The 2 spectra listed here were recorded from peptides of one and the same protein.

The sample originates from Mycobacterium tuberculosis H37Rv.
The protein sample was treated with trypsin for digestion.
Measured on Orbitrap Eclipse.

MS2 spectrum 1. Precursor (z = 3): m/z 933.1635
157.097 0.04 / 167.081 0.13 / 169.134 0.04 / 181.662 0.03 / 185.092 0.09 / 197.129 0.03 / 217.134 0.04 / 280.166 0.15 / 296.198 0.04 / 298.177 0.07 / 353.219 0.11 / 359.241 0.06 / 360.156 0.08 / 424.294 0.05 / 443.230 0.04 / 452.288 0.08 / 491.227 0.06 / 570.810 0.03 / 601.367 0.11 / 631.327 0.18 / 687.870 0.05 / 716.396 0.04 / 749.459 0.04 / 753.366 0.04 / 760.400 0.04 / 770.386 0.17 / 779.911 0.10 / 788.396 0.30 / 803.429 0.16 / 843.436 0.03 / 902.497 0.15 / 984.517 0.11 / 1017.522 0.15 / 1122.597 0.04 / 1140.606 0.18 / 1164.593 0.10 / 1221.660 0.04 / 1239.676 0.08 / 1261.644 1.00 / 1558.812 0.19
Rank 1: FTGANPTVPVVGVPSLPFDVSDLEALR - 99%
Annotation:
359.241  y3+ +ALR
601.367  y5+ +LE
716.396  y6+ +D
803.429  y7+ +S
902.497  y8+ +V
1017.522  y9+ +D
1164.593  y10+ +F
1261.644  y11+ +P
631.327  y11++
687.870  y12++ +L
1558.812  y14+ +PS
779.911  y14++
491.227  b5+
788.396  b8+ +PTV
984.517  b10+ +PV
1140.606  b12+ +VG
1239.676  b13+ +V
770.386  b8-H2O+
1122.597  b12-H2O+
1221.660  b13-H2O+
760.400  a8+
157.097  int VG
167.081  int PS-H2O
169.134  int VP-CO
185.092  int PS
197.129  int VP
280.166  int PTV-H2O
296.198  int VPV
298.177  int PTV
353.219  int PVVG
360.156  int PFD
452.288  int PVVGV

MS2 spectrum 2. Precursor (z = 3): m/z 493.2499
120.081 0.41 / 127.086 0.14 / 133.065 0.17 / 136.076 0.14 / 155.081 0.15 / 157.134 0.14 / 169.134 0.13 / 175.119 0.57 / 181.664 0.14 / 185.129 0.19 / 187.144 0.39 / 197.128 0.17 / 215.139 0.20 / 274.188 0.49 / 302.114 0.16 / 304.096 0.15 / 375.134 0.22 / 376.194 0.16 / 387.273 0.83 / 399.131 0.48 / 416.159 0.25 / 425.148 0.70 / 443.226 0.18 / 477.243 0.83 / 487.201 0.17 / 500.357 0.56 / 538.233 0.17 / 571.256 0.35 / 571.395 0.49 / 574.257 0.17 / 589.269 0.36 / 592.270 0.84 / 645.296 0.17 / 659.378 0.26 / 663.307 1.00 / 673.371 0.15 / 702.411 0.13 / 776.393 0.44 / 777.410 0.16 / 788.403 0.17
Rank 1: TLDMGAILADTSNR - 99%
Annotation:
175.119  y1+ +R
376.194  y3+ +SN
477.243  y4+ +T
592.270  y5+ +D
663.307  y6+ +A
776.393  y7+ +L
215.139  b2+ +TL
589.269  b6+
574.257  y5-H2O+
645.296  y6-H2O+
197.128  b2-H2O+
571.256  b6-H2O+
187.144  a2+
157.134  int AI-CO
185.129  int AI
304.096  int DMG
375.134  int DMGA

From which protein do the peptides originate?
ATPase BagB (bagB, I6Y498).

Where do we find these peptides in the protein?
TLDMGAILADTSNR (7-20), FTGANPTVPVVGVPSLPFDVSDLEALR (341-367).

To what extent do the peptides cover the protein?
41 out of 386 residues (11%).